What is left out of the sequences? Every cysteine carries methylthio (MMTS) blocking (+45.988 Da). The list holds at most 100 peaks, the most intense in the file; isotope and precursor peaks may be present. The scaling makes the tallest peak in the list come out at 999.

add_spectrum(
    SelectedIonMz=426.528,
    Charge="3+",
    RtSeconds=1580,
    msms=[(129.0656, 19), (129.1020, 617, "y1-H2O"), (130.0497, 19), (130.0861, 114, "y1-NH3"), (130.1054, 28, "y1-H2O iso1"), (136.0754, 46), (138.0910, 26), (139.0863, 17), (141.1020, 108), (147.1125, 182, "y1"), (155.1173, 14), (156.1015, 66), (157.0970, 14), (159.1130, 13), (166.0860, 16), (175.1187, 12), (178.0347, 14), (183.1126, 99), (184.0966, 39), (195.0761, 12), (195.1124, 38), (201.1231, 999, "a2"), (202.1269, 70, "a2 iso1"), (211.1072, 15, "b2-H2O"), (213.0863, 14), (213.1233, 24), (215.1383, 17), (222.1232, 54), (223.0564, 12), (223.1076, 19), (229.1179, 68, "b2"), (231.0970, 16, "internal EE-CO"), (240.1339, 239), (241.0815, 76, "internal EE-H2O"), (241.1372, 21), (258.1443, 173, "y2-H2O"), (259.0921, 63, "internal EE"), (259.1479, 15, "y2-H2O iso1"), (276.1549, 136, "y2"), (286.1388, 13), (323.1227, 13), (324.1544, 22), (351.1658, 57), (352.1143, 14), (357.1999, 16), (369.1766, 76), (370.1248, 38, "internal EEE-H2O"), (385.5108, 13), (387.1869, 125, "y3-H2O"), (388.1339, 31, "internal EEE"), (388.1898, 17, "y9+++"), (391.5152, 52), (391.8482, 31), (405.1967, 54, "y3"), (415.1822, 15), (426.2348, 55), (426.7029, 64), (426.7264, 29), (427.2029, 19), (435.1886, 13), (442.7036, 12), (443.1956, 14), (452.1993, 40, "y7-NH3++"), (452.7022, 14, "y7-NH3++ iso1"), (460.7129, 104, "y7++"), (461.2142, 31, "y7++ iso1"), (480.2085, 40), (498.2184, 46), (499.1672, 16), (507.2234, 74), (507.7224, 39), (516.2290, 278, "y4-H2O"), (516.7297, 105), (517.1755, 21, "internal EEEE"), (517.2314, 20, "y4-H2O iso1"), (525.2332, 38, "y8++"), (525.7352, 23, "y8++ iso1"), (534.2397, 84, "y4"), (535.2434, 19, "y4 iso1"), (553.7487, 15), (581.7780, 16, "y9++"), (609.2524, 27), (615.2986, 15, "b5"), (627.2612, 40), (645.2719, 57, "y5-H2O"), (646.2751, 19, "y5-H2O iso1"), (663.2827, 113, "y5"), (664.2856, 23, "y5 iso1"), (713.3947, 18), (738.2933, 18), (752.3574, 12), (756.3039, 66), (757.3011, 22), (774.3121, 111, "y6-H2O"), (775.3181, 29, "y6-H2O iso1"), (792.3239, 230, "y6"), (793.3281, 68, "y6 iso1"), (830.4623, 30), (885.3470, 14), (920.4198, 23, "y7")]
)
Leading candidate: DLEKEEEEEK
Confidence: high
Runners-up: n/a
Modified residues: none | Chemical formula: C52H84N12O25 | Calculated monoisotopic mass: 1276.5671 Da | Bond coverage: 9 of 9 | Protein match: WW domain-containing protein (AXG93_3105s1270, A0A176WJK8) | Location: 766-775 | Taxon: Marchantia polymorpha | Precursor neutral mass: 1276.562 Da | Residues whose order the peaks leave open: none

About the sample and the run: The specimen is from Marchantia polymorpha. Protease for the digest: trypsin. Instrument: Orbitrap Exploris 480 (fragmentation by HCD).